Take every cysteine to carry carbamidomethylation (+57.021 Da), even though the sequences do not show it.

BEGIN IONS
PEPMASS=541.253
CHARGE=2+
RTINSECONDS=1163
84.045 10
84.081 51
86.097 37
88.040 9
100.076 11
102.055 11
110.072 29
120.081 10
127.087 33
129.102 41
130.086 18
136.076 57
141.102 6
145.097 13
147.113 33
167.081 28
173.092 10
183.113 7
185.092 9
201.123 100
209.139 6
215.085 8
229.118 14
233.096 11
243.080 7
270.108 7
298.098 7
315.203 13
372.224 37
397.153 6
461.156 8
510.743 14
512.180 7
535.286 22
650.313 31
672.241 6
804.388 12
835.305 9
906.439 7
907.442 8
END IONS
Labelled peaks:
* 147.113 = y1
* 315.203 = y3
* 372.224 = y4
* 535.286 = y5
* 650.313 = y6
* 129.102 = y1-H2O
* 130.086 = y1-NH3
* 201.123 = y2-NH3
* 84.045 = imm. E-H2O
* 84.081 = imm. K-NH3
* 88.040 = imm. D
* 102.055 = imm. E
* 136.076 = imm. Y
Proposed peptide: [Carbamyl]-EMKDYGPAK
Conf.: 95%
Next best: nothing close
Mods: carbamylation on the N-terminus
Molecular formula: C46H72N12O16S
Monoisotopic mass: 1080.4910 Da
Explained intensity: 57%
Cleavages seen: 5 of 8
Source protein: High mobility group protein B3 (HMGB3, O15347)
Organism: Homo sapiens
Measured neutral mass: 1080.491 Da
Order taken from the database: E1-K3, P7-A8

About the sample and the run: Material from Homo sapiens was analysed. The digestion used trypsin. Tandem mass spectra were obtained by HCD.